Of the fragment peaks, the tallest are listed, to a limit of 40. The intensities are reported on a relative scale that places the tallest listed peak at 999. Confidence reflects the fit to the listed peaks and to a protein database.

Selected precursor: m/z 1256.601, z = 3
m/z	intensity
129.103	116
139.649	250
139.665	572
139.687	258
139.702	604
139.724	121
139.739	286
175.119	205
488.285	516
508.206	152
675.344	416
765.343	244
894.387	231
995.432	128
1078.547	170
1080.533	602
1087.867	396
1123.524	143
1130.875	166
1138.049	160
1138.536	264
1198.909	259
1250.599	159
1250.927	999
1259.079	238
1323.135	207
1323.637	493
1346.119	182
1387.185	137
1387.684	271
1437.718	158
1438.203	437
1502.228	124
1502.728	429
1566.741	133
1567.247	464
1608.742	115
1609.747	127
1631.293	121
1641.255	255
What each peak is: 175.119 [y(1)]; 488.285 [y(4)]; 1078.547 [y(9)]; 675.344 [y(11)++]; 1080.533 [y(18)++]; 1138.049 [y(19)++]; 1323.135 [y(22)++]; 1387.185 [y(23)++]; 1437.718 [y(24)++]; 1502.228 [y(25)++]; 1566.741 [y(26)++]; 508.206 [b(5)]; 765.343 [b(7)]; 894.387 [b(8)]; 995.432 [b(9)]; 1123.524 [b(10)]; 1608.742 [b(14)]; 1250.599 [prec-H2O+++]; 1250.927 [prec-NH3+++]; 1323.637 [y(22)++ isotope]; 1387.684 [y(23)++ isotope]; 1502.728 [y(25)++ isotope]; 1567.247 [y(26)++ isotope]; 1609.747 [b(14) isotope]
Match: SSGFEKEETKEQIDTYFNGIDRDFQVTDEALR
How sure: 90%
Other possibilities: none
Theoretical neutral mass: 3766.7598 Da | Share of listed intensity explained: 60% | Cleavages seen: 12 of 31 | From protein: RNA-binding region RNP-1 (RNA recognition motif):Adenylate cyclase (MMP1064, Q6LYC7) | Protein's organism: Methanococcus maripaludis | Neutral mass: 3766.781 Da

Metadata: Species in the dataset: Nitratidesulfovibrio vulgaris str. Hildenborough and Methanococcus maripaludis S2. Sample details: treatment: monoculture; material: whole cells; medium: CCMA medium, anaerobic, 37 °C; time: stationary phase. For digestion, trypsin was used. Spectra from Orbitrap Exploris 480, fragmentation method HCD.